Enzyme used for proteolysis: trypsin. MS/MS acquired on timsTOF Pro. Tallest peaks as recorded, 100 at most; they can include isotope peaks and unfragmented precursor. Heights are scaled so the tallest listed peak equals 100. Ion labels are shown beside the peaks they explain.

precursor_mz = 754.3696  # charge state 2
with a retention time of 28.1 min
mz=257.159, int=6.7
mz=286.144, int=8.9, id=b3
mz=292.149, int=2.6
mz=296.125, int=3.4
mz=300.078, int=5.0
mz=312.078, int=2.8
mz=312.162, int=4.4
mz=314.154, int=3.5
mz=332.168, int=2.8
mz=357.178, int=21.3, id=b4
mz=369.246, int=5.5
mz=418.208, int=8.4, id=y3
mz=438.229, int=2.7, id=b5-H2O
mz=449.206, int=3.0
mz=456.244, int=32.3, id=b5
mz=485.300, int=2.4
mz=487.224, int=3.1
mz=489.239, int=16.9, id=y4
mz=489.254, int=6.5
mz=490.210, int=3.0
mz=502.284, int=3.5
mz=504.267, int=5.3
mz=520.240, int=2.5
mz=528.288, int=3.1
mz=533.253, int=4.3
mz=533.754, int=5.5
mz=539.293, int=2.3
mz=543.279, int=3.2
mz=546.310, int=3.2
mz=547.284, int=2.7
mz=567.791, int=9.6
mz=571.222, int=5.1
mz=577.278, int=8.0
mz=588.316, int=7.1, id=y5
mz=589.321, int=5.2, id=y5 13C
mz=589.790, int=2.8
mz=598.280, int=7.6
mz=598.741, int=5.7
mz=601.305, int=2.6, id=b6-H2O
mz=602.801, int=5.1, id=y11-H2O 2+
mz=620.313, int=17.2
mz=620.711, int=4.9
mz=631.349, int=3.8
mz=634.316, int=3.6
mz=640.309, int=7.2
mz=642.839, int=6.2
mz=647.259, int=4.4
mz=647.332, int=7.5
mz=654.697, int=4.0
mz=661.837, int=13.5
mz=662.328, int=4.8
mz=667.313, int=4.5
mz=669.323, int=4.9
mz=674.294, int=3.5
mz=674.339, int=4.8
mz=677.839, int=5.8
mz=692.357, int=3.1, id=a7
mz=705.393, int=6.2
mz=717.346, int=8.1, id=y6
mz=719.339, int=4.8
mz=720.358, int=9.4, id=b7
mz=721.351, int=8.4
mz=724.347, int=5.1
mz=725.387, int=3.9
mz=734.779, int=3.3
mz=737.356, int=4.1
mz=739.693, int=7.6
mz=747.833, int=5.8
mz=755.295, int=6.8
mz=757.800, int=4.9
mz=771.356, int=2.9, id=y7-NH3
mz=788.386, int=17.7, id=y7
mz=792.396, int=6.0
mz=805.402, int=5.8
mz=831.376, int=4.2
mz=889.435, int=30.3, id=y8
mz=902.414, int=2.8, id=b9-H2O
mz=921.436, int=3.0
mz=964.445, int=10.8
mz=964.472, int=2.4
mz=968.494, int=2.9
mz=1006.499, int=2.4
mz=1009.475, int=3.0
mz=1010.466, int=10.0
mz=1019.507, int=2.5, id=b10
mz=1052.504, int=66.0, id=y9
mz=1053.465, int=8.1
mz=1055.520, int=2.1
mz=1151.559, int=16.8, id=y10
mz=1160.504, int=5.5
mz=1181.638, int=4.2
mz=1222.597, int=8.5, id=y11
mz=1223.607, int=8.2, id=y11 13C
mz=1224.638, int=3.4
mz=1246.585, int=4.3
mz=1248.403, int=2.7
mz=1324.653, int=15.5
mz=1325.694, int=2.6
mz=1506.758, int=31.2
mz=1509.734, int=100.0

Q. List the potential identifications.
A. ADVAVYTAQ(+0.98)VAQDR
Certainty: 99%
Other candidates: nothing close

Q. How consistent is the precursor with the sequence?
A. Computed m/z 754.3730, giving -4.5 ppm error.

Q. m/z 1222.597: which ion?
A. The signal at m/z 1222.597 corresponds to y11, namely the last 11 residues (AVYTAQVAQDR), charge 1+.

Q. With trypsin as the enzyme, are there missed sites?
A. No missed sites.

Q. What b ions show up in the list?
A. b3, b4, b5, b7 and b10.